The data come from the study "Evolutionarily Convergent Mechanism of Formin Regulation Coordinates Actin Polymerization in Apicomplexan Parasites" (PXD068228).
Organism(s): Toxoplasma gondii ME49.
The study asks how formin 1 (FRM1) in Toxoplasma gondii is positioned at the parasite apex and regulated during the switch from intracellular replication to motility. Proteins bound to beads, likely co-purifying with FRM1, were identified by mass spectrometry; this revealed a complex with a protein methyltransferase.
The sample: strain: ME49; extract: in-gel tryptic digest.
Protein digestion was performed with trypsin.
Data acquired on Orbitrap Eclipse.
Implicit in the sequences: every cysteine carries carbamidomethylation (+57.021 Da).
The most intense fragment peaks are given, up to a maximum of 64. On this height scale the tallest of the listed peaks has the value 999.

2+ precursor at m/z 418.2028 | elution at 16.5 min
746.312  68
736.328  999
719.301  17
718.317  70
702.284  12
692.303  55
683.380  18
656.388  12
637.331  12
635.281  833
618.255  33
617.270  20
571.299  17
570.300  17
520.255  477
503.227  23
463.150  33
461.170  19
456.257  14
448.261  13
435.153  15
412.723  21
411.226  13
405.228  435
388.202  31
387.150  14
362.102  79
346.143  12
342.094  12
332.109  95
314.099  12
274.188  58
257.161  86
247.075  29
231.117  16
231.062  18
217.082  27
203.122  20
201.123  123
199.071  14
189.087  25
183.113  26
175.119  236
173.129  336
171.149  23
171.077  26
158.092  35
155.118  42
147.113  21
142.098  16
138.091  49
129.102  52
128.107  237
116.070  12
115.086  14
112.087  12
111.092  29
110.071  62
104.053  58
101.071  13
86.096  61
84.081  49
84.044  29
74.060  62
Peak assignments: 175.119 (y1); 274.188 (y2); 405.228 (y3); 520.255 (y4); 635.281 (y5); 736.328 (y6); 201.123 (b2); 158.092 (y1-NH3); 257.161 (y2-NH3); 388.202 (y3-NH3); 503.227 (y4-NH3); 617.270 (y5-H2O); 618.255 (y5-NH3); 718.317 (y6-H2O); 719.301 (y6-NH3); 183.113 (b2-H2O); 173.129 (a2); 189.087 (int(TD-CO)); 199.071 (int(TD-H2O)); 203.122 (int(MV-CO)); 217.082 (int(TD)); 231.062 (int(DD)); 231.117 (int(MV)); 247.075 (int(DM)); 314.099 (int(TDD-H2O)); 332.109 (int(TDD)); 346.143 (int(DMV)); 362.102 (int(DDM)); 461.170 (int(DDMV)); 463.150 (int(TDDM)); 74.060 (imm(T)); 104.053 (imm(M)); 112.087 (imm(R-NH3))
Interpretation: VTDDMVR (confidence 99%)
Modified residues: none; Error: +0.6 ppm; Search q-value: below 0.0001; Protein: Tryptophan--tRNA ligase, cytoplasmic (TGME49_288360, A0A125YPR4); Residues: 668-674; Order not shown by the fragments: none